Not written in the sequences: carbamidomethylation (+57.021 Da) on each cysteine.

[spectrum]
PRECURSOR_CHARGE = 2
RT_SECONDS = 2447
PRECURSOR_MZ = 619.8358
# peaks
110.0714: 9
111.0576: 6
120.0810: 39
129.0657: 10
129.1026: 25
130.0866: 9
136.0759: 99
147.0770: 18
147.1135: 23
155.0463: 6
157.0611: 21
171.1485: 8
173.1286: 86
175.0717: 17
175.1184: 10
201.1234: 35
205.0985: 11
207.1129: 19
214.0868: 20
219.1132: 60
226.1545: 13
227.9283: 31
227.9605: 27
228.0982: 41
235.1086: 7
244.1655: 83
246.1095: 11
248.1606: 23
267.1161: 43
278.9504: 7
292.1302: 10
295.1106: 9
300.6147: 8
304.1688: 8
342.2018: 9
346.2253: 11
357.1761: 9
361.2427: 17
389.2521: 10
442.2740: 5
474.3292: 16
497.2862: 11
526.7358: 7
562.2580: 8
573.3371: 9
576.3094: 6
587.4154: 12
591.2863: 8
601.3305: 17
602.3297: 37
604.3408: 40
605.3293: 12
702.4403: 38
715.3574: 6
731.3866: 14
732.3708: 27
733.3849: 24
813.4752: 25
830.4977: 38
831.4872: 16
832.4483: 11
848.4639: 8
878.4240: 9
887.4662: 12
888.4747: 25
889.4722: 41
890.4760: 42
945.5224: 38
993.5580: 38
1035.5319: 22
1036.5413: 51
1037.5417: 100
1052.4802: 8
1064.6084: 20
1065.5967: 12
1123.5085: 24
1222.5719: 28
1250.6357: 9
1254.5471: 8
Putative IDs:
  SSAYQDLLLTK (prob. 99%)
Modifications: none
Formula: C55H91N13O19
Precursor mass error: +1.3 ppm
Intensity explained: 30%
Cleavages seen: 10 of 10
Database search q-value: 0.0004
Identified fragments:
129.1026 → y1-H2O
130.0866 → y1-NH3
136.0759 → imm Y
147.0770 → a2
147.1135 → y1
157.0611 → b2-H2O
175.0717 → b2
228.0982 → b3-H2O
246.1095 → b3
248.1606 → y2
342.2018 → internal-DLL
357.1761 → internal-QDL
361.2427 → y3
474.3292 → y4
497.2862 → y8^2
576.3094 → y10^2
587.4154 → y5
702.4403 → y6
813.4752 → y7-NH3
830.4977 → y7
878.4240 → b8
993.5580 → y8
1064.6084 → y9

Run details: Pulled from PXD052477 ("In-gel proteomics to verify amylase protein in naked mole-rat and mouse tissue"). Species in the dataset: Mus musculus and Heterocephalus glaber. The sample: extract: in-gel tryptic digest. Digest: trypsin. Instrument = Orbitrap Exploris 480; fragmentation = HCD.